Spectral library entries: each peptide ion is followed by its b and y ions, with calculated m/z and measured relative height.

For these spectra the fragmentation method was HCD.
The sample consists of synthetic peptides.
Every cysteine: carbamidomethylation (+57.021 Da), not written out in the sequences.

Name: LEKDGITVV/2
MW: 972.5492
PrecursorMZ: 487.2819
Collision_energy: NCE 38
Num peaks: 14
118.086 100 y1
217.155 50 y2
243.134 33 b2
328.684 1 b6++
366.219 1 y7++
371.229 12 b3
379.208 4 b7++
486.256 31 b4
543.277 25 b5
656.361 19 b6
731.430 9 y7
757.409 20 b7
856.477 2 b8
860.472 2 y8

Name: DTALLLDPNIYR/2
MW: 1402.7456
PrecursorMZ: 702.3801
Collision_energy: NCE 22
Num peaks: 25
175.119 3 y1
217.082 4 b2
288.119 54 b3
338.182 11 y2
401.203 84 b4
445.740 1 y7++
451.266 1 y3
502.282 4 y8++
514.287 76 b5
558.824 9 y9++
565.309 1 y4
594.343 5 y10++
627.371 34 b6
644.867 1 y11++
662.362 71 y5
742.398 11 b7
777.389 83 y6
839.451 1 b8
890.473 100 y7
953.494 1 b9
1003.557 59 y8
1066.578 3 b10
1116.641 10 y9
1187.678 2 y10
1229.641 1 b11

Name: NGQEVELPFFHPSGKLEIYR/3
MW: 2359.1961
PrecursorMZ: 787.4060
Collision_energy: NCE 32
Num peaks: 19
172.072 11 b2
175.119 18 y1
300.130 32 b3
429.173 20 b4
451.266 4 y3
531.801 12 y9++
600.330 15 y10++
673.864 9 y11++
747.399 8 y12++
795.925 100 y13++
852.467 30 y14++
878.509 4 y7
916.988 39 y15++
965.541 9 y8
966.523 41 y16++
1031.044 19 y17++
1062.594 74 y9
1199.653 17 y10
1590.843 12 y13

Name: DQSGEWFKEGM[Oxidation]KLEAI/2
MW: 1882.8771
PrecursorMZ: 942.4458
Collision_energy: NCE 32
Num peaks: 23
132.102 16 y1
203.139 11 y2
244.093 100 b2
331.125 24 b3
388.146 13 b4
517.189 38 b5
573.361 12 y5
684.355 4 y11++
703.268 18 b6
776.859 23 b13++
777.387 19 y13++
820.903 11 y14++
841.380 26 b14++
850.337 13 b7
876.898 13 b15++
884.932 5 y15++
906.460 9 y8
1034.555 16 y9
1107.474 13 b9
1164.496 8 b10
1181.623 16 y10
1311.531 6 b11
1367.703 6 y11

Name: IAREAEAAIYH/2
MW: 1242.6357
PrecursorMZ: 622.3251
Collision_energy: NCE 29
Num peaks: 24
156.077 100 y1
185.128 1 b2
319.140 48 y2
335.680 1 b6++
341.230 2 b3
371.198 2 b7++
406.717 5 b8++
432.224 4 y3
463.259 2 b9++
470.272 1 b4
503.261 2 y4
530.265 1 y9++
541.309 1 b5
544.790 1 b10++
565.783 1 y10++
574.298 2 y5
670.352 4 b6
703.341 1 y6
741.389 4 b7
774.378 1 y7
812.426 22 b8
903.421 1 y8
925.510 37 b9
1088.573 39 b10

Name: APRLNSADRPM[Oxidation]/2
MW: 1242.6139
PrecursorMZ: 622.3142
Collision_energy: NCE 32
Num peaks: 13
166.053 42 y1
263.106 58 y2
325.198 17 b3
419.207 43 y3
491.265 100 b9++
538.269 20 y9++
539.791 13 b10++
586.796 12 y10++
692.303 11 y6
710.394 9 b7
806.346 17 y7
825.421 87 b8
919.430 25 y8

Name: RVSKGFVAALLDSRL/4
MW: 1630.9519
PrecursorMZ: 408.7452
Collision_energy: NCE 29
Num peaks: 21
132.102 3 y1
245.635 1 y4++
256.177 1 b2
288.203 2 y2
302.177 4 y5++
338.200 2 b6++
343.209 2 b3
375.235 56 y3
387.735 5 b7++
423.253 15 b8++
458.772 29 b9++
471.304 4 b4
490.262 100 y4
515.314 10 b10++
528.325 2 b5
603.346 28 y5
675.394 4 b6
716.430 2 y6
774.462 3 b7
845.499 2 b8
916.536 3 b9

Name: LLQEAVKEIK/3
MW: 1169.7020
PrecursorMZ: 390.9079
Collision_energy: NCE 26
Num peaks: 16
147.113 23 y1
227.175 14 b2
260.197 41 y2
308.705 1 y5++
344.224 6 y6++
389.239 8 y3
408.745 5 y7++
472.774 49 y8++
512.805 2 b9++
517.334 21 y4
529.316 100 y9++
616.403 10 y5
687.440 31 y6
816.483 53 y7
911.520 4 b8
944.541 5 y8